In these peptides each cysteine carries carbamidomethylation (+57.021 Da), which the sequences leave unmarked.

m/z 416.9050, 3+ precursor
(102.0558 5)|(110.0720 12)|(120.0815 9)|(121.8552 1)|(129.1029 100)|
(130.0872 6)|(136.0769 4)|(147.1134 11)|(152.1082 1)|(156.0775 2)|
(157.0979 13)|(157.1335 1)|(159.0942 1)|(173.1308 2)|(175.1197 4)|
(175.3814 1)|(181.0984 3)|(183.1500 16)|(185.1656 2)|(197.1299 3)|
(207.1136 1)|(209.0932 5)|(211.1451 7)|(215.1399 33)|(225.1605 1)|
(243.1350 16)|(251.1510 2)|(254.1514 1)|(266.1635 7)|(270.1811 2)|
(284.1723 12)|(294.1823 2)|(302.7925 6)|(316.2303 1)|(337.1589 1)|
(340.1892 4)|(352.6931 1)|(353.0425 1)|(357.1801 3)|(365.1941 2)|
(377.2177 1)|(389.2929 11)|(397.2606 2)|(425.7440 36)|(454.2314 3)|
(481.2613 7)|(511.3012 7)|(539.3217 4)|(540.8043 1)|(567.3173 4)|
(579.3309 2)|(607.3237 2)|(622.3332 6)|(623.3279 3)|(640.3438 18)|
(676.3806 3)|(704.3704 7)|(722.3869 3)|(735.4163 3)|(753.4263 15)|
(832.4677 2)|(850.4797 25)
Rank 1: GVLEPLENLHK (0.99)
Calculated mass: 1247.6874 Da | Neutral mass: 1247.693 Da | Order taken from the database: G1-V2
Labelled peaks: 129.1029 a2; 425.7440 y7++; 215.1399 LE-CO internal; 850.4797 y7; 640.3438 y5; 183.1500 PL-CO internal; 243.1350 LE internal; 753.4263 y6; 157.0979 b2; 284.1723 y2; 110.0720 imm. H; 147.1134 y1; 211.1451 PL internal; 266.1635 y2-H2O; 511.3012 y4; 481.2613 y8-H2O++; 704.3704 PLENLH internal; 130.0872 y1-NH3; 622.3332 y5-H2O; 102.0558 imm. E; 567.3173 PLENL internal; 340.1892 LEP internal; 357.1801 LEN internal; 454.2314 PLEN internal; 735.4163 y6-H2O; 832.4677 y7-H2O; 397.2606 y3; 270.1811 b3; 365.1941 NLH internal; 251.1510 LH internal; 377.2177 y6++

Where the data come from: Species listed for the study: Mus musculus and Rattus norvegicus. Brain or neuron membrane fractions solubilized in CL-91, affinity-purified, run briefly on SDS-PAGE, lanes cut in two sections, in-gel trypsin digest; nanoLC C18, acetic acid/acetonitrile gradient, Orbitrap Elite (CID top10) or Q Exactive HF-X (HCD top25), positive mode. Digested with trypsin. Peptides were fragmented with HCD.